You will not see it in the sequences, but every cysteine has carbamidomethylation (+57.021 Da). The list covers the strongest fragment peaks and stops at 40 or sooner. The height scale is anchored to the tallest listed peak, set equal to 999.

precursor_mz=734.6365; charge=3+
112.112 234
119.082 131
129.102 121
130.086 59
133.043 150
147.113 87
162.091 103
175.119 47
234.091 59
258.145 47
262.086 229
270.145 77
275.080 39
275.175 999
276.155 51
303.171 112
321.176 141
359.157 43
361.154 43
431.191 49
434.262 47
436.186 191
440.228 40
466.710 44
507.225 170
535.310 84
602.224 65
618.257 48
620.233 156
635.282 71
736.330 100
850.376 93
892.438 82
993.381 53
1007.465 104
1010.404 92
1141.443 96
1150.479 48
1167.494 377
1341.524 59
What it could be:
* TCVGSDLQAEMCNTQACEK | very high, 99%
Mass error: +0.9 ppm
Explained intensity: 43%
Bonds covered: 13 of 18
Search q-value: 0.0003
Neutral mass: 2200.888 Da
Peak labels: 147.113 y1; 276.155 y2; 436.186 y3; 507.225 y4; 635.282 y5; 736.330 y6; 850.376 y7; 1010.404 y8; 1141.443 y9; 1341.524 y11; 262.086 b2; 361.154 b3; 620.233 b6; 129.102 y1-H2O; 130.086 y1-NH3; 258.145 y2-H2O; 618.257 y5-NH3; 993.381 y8-NH3; 602.224 b6-H2O; 234.091 a2; 359.157 int. VGSD; 133.043 C(cam) immonium

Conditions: The peptides come from proteins digested with trypsin. Instrument: Q Exactive.